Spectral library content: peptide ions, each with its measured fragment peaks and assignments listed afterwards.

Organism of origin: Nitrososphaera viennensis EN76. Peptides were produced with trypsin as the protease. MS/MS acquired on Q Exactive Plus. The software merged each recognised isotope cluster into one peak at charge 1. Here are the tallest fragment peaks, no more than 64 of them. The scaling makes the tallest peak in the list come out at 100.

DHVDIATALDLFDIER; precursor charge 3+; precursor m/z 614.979
144.798 (12%)
158.546 (11%)
175.120 (12%) y1
226.860 (12%)
253.093 (21%) b2
352.163 (18%) b3
384.533 (14%)
417.245 (24%) y3
467.195 (21%) b4
532.270 (47%) y4
580.273 (19%) b5
679.341 (82%) y5
734.348 (22%) b7-H2O
792.429 (16%) y6
805.391 (32%) b8-H2O
907.452 (100%) y7
Match confidence: almost certain, 99%